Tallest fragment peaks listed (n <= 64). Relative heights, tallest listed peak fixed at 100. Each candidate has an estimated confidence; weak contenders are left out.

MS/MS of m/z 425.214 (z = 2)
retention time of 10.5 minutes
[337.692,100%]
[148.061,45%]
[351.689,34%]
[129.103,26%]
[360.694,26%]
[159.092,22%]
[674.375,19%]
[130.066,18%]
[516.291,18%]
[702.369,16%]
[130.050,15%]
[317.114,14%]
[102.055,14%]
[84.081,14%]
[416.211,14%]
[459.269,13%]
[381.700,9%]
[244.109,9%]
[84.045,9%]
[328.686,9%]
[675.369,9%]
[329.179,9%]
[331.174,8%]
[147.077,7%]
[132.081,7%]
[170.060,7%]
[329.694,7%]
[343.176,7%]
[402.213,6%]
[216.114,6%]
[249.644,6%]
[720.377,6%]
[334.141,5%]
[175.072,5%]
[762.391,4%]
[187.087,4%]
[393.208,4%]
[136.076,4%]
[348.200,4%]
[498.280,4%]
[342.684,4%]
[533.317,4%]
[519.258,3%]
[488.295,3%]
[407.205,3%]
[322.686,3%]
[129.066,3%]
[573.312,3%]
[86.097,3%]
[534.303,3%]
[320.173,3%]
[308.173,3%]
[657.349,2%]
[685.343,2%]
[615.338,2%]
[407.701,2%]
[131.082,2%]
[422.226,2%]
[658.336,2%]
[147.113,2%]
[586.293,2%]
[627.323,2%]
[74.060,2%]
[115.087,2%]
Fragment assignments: {"148.061": "y1+", "351.689": "b6++", "159.092": "imm. W", "674.375": "a6+", "516.291": "b5+", "702.369": "b6+", "130.050": "y1-H2O+", "102.055": "imm. E", "84.081": "imm. K-NH3", "416.211": "p-H2O++", "459.269": "b4+", "381.700": "y6++", "244.109": "internal GW", "84.045": "imm. E-H2O", "329.179": "y5-H2O++", "331.174": "b3+", "147.077": "a2+", "343.176": "b6-NH3++", "216.114": "internal GW-CO", "249.644": "b5-H2O++", "334.141": "y2+", "175.072": "b2+", "762.391": "y6+", "498.280": "b5-H2O+", "342.684": "b6-H2O++", "519.258": "y4+", "488.295": "a5+", "657.349": "y5-H2O+", "685.343": "b6-NH3+", "658.336": "y5-NH3+"}
Top hit: SSRKGWE
Estimated confidence: secure
Modified residues: none; Chemical formula: C36H56N12O12; Monoisotopic mass: 848.4141 Da; Share of listed intensity explained: 53%; Bonds covered: 6 of 6; Source protein: Treacle protein (TCOF1, Q13428); Position in protein: 1337-1343; Species: Homo sapiens; Neutral mass: 848.413 Da; Order taken from the database: none

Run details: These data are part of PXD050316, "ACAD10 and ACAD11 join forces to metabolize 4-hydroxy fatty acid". Organism(s): Homo sapiens. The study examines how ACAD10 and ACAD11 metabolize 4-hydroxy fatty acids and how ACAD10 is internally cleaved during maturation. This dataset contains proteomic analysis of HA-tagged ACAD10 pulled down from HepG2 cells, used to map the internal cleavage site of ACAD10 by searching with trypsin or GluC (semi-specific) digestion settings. Experimental condition: material: cell lysate affinity pull-down; extract: anti-HA pull-down. Digestion of the proteins employed Glu-C. Spectra were acquired by HCD fragmentation; the instrument was Orbitrap Fusion Lumos.